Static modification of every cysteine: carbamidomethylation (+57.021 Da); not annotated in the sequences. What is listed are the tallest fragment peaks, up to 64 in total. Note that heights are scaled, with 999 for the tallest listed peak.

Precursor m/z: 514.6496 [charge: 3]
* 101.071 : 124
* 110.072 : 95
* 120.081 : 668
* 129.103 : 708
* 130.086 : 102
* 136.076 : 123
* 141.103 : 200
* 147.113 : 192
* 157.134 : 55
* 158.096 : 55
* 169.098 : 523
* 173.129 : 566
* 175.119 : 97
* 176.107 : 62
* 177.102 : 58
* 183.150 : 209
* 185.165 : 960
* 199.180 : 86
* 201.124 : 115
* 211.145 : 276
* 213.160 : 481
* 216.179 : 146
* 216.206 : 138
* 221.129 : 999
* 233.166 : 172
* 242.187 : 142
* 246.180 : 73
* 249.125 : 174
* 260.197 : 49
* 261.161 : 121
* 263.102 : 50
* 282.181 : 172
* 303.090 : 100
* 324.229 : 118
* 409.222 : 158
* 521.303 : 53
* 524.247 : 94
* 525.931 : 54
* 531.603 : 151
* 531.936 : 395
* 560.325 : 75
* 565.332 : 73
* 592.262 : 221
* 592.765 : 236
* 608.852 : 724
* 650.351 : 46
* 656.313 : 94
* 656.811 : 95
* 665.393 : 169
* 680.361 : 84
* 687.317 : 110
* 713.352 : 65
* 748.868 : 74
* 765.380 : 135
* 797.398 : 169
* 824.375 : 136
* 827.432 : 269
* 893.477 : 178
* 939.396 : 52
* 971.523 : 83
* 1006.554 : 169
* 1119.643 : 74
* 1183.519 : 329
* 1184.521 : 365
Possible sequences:
#1 VIIPLLKDEGFAVK [99%]
Elemental formula: C74H124N16O19; Calculated monoisotopic mass: 1540.9229 Da; Mass error: +2.7 ppm; Bonds covered: 10 of 13; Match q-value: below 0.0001; Taxon: Homo sapiens; Neutral mass: 1540.927 Da
Assignments: 147.113 y(1) +K | 246.180 y(2) +V | 521.303 y(5) +GFA | 261.161 y(5)(2+) | 650.351 y(6) +E | 765.380 y(7) +D | 893.477 y(8) +K | 1006.554 y(9) +L | 1119.643 y(10) +L | 560.325 y(10)(2+) | 608.852 y(11)(2+) +P | 665.393 y(12)(2+) +I | 213.160 b(2) +VI | 129.103 y(1)-18 | 130.086 y(1)-17 | 185.165 a(2) | 324.229 int IIP | 120.081 imm F

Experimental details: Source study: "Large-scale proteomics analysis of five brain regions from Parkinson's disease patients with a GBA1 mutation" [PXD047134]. Source organism: Homo sapiens. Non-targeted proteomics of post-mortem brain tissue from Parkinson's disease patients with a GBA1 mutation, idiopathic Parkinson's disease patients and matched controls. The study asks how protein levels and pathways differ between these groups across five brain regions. Tissue lysed in 5% SDS, S-Trap digestion with trypsin, nanoUPLC C18 (T3 HSS) 150 min gradient, Q Exactive HFX, data-dependent acquisition Top20. Sample details: material: brain tissue; clinical group: idiopathic Parkinson's disease. Digested with trypsin. Acquired with HCD fragmentation.